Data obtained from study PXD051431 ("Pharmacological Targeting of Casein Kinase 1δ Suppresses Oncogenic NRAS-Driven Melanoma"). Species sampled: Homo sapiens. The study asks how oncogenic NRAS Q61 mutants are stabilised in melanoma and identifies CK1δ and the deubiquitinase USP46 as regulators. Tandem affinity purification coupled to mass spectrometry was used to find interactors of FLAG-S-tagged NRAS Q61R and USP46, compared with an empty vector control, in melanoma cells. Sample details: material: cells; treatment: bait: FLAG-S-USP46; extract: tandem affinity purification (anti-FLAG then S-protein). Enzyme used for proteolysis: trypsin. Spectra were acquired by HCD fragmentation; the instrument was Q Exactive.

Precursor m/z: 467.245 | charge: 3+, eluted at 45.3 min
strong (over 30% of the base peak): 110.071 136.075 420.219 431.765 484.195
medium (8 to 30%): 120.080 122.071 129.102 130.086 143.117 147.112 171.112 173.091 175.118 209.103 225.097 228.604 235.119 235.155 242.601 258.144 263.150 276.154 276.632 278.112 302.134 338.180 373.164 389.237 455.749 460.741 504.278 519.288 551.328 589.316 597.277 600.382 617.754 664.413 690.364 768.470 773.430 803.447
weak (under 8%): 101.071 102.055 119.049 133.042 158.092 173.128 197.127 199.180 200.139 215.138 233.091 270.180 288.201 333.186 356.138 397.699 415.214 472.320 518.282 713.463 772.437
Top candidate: HAM(ox)QLLTAEIEK - high
Modifications: oxidation on M3
Calculated mass: 1398.7177 Da
Bond coverage: 10 of 11
Source protein: KH domain-containing, RNA-binding, signal transduction-associated protein 1 (KHDRBS1, Q07666)
Organism: Homo sapiens
Termini: one end was not made by the enzyme
Order not fixed by the main ion series: H1-A2
Assigned peaks: b4 484.195; Imm-H 110.071; y1-H2O 129.102; y6 690.364; y1 147.112; b5 597.277; internal TAE 302.134; b4²⁺ 242.601; y5 589.316; y7 803.447; y3 389.237; y1-NH3 130.086; y2 276.154; y2-H2O 258.144; b2 209.103; Imm-E 102.055; Imm-Q 101.071; y4 518.282; b3 356.138; internal LTAE 415.214; b7-NH3²⁺ 397.699